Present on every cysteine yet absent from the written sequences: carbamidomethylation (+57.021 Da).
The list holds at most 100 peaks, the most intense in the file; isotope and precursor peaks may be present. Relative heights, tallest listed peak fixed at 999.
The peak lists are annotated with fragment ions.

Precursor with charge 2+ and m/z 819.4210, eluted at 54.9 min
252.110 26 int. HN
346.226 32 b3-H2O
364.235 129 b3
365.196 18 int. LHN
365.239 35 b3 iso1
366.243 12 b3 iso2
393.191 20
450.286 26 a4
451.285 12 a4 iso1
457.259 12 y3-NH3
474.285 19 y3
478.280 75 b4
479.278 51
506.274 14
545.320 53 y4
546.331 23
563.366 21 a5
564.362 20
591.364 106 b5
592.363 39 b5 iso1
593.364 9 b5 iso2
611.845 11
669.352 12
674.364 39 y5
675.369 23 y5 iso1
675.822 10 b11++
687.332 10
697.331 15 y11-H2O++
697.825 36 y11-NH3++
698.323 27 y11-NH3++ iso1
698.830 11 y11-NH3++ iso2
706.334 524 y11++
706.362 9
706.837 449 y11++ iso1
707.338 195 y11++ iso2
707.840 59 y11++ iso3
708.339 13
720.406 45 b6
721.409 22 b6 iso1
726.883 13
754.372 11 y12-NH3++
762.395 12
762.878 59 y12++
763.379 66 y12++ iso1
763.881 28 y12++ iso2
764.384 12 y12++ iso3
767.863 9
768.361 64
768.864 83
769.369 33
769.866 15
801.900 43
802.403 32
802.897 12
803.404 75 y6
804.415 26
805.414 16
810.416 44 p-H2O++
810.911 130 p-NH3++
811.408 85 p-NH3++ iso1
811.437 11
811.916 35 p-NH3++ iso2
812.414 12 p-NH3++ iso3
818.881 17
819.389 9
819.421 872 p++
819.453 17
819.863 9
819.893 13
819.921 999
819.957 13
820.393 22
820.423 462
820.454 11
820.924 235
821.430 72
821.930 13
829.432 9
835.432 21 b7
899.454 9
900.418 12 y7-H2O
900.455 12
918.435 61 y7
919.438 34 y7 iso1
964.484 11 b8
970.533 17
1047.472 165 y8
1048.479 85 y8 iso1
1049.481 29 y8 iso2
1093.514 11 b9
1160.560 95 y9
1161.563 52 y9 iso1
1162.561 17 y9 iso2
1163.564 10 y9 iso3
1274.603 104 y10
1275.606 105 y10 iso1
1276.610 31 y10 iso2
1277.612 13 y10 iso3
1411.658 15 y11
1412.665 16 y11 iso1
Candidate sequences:
1. LLHNIEDEEAWIR | 99%
Mods: none
Formula: C73H112N20O23
Theoretical neutral mass: 1636.8209 Da
Precursor error: +4.0 ppm
Precursor neutral mass: 1636.827 Da
Residues the ladder does not order: I12-R13

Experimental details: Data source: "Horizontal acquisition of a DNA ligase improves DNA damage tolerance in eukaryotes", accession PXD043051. Source species: Adineta vaga. The sample: material: whole animal soluble protein extract. Digestion: trypsin. The experiment used timsTOF Pro as its mass spectrometer.